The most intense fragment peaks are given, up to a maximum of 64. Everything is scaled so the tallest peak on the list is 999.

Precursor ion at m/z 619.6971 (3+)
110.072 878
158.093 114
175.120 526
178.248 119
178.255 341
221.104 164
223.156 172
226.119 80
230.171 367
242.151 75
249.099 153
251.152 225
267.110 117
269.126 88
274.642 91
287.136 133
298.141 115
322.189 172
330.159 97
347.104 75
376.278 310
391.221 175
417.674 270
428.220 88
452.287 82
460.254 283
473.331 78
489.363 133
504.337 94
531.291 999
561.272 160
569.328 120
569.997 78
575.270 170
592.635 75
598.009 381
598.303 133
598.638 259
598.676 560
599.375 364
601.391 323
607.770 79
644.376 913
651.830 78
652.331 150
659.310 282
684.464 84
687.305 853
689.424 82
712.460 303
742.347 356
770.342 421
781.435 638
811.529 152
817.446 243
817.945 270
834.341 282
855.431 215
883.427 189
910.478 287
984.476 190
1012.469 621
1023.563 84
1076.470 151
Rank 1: [TMT6plex]-GAALGIVVC[Carbamidomethyl]ADPQK[TMT6plex] (high)
Modifications: a TMT 6/10/11-plex tag on the N-terminus, carbamidomethylation on C9 and a TMT 6/10/11-plex tag on K14
Formula: C76[13C]8H143N19[15N]2O23S
Calculated mass: 1856.0595 Da
Cleavages seen: 6 of 13
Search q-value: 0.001
Measured neutral mass: 1856.069 Da
Order taken from the database: G1-G5, V8-D11
Fragment annotation: {"230.171": "tag ion", "376.278": "y1", "504.337": "y2", "599.375": "b5", "601.391": "y3", "684.464": "a6", "712.460": "b6", "811.529": "b7"}

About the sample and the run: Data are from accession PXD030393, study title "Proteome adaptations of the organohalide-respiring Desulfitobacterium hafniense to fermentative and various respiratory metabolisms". Species: Desulfitobacterium hafniense DCB-2. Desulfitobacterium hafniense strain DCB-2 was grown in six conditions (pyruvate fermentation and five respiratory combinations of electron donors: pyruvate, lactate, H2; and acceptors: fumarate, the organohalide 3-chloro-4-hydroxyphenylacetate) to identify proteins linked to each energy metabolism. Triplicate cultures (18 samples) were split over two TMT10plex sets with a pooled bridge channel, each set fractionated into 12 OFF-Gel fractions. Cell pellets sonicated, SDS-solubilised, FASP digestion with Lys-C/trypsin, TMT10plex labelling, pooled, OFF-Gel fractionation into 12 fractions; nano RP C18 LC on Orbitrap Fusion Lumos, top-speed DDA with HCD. Sample details: strain: DCB-2; material: cells; extract: OFF-Gel peptide fraction; fraction: 05. Proteins were digested with trypsin. Fragmentation was carried out by HCD, with Orbitrap Fusion Lumos as the instrument.